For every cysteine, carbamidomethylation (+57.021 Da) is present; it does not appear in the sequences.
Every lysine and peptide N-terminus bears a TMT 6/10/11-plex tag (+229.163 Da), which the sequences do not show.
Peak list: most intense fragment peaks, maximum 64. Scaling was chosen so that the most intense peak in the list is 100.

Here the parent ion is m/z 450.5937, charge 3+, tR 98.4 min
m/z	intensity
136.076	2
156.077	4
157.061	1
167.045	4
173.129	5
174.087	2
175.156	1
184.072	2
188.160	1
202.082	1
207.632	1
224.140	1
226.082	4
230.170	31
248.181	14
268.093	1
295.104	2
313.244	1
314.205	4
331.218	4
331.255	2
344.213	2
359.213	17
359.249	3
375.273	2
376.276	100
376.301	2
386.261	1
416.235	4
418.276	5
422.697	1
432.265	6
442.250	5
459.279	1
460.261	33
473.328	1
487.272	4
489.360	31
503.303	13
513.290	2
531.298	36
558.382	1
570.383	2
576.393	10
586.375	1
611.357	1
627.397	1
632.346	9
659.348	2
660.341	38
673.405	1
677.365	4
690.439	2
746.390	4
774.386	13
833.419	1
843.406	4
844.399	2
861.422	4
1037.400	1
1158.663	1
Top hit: ETAENSLK (confidence 0.99)
PTMs: only the fixed ones
Share of listed intensity explained: 81%
Backbone bonds with an ion: 7 of 7
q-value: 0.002
Taxon: Homo sapiens
Stretches of unproven order: none
What each peak is: [(174.09, "int NS-CO"), (184.07, "int NS-H2O"), (202.08, "int NS"), (230.17, "cleaved tag"), (331.22, "a1"), (359.21, "b1"), (359.25, "y1-NH3"), (376.28, "y1"), (432.27, "a2"), (442.25, "b2-H2O"), (460.26, "b2"), (489.36, "y2"), (503.30, "a3"), (513.29, "b3-H2O"), (531.30, "b3"), (558.38, "y3-H2O"), (576.39, "y3"), (632.35, "a4"), (660.34, "b4"), (673.41, "y4-NH3"), (690.44, "y4"), (746.39, "a5"), (774.39, "b5"), (833.42, "a6"), (843.41, "b6-H2O"), (861.42, "b6")]

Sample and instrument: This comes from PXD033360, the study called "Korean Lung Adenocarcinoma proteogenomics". Species sampled: Homo sapiens. Enzymatic digestion was performed using trypsin. Instrument: Q Exactive (fragmentation by HCD).